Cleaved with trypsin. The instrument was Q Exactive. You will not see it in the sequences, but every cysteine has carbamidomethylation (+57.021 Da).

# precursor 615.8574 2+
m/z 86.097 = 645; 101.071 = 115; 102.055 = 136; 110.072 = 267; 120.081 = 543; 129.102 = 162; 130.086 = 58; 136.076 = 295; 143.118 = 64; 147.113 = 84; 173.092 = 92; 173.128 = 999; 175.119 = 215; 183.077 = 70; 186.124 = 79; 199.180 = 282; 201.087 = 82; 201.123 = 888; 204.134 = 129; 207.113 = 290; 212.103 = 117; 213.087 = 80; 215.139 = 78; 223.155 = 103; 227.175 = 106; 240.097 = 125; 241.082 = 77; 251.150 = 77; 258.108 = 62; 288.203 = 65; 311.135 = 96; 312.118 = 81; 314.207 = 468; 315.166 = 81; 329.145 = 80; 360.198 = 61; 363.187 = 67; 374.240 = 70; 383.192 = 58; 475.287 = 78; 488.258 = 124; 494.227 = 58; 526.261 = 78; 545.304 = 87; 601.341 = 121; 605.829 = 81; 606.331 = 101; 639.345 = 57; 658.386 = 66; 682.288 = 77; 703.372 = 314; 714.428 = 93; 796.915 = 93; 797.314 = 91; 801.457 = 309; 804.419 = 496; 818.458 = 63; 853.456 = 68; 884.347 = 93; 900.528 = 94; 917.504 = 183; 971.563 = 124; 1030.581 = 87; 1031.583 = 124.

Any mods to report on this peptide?
No, none to report.

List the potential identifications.
TVLITGGNTGIGK
Assignment confidence: 0.99

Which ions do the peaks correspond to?
y1 147.11; y2 204.13; y4 374.24; y5 475.29; y8 703.37; y9 804.42; y10 917.50; y11 1030.58; b2 201.12; b3 314.21; y1-H2O 129.10; y1-NH3 130.09; y2-H2O 186.12; y7-NH3²⁺ 315.17; a2 173.13; internal LI-CO 199.18; internal IT 215.14; internal LI 227.18; L/I immonium 86.10
Likely interfering peptide: QEAVSLLQGQR, charge 2, m/z 614.84; its peaks: y1 175.12; b2 258.11; b3 329.15; y3 360.20; y4 488.26; y5 601.34; y6 714.43; y7 801.46; y8 900.53; y9 971.56